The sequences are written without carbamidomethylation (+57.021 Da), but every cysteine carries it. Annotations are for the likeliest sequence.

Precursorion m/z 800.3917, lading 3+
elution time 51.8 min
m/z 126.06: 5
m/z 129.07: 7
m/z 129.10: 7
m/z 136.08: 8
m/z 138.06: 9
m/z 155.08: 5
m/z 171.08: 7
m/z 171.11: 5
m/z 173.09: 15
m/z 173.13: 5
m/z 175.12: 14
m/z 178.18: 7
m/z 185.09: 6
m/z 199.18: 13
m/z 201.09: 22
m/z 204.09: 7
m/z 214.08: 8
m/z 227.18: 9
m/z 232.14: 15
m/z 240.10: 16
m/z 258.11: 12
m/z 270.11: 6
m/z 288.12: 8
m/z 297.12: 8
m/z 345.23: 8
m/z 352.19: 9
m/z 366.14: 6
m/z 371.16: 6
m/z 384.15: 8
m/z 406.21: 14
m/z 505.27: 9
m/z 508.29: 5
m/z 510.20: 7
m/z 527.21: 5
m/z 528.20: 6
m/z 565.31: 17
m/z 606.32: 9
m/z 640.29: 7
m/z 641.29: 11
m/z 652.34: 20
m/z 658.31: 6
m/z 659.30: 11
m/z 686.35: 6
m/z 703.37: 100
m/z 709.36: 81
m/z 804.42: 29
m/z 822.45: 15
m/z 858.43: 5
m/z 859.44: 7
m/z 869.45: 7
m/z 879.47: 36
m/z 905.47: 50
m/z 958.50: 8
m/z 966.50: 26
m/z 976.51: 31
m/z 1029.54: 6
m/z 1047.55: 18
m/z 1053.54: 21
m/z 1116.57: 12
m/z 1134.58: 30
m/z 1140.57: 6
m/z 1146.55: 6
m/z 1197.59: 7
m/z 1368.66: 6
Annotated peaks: 175.12 is y1 +R; 406.21 is y4 +GSS; 505.27 is y5 +V; 606.32 is y6 +T; 703.37 is y7 +P; 352.19 is y7++; 804.42 is y8 +T; 905.47 is y9 +T; 976.51 is y10 +A; 1047.55 is y11 +A; 1134.58 is y12 +S; 201.09 is b2 +AE; 288.12 is b3 +S; 686.35 is y7-NH3; 958.50 is y10-H2O; 1029.54 is y11-H2O; 1116.57 is y12-H2O; 270.11 is b3-H2O; 371.16 is b4-H2O; 658.31 is b7-H2O; 173.09 is a2
Peptide matches:
1. AESTSSISSTNSLSAATTPTVGSSR, probability 99%
Mods: none
Theoretical neutral mass: 2398.1460 Da
Share of listed intensity explained: 45%
Backbone bonds with an ion: 12 of 24
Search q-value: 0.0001

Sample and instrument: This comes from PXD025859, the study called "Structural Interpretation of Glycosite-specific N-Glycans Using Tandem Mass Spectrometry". Sample conditions: organism: Mus musculus; material: brain; treatment: hexosaminidase. Enzymatic digestion was performed using trypsin. Mass spectrometer: Orbitrap Fusion Lumos. Fragmentation method: HCD.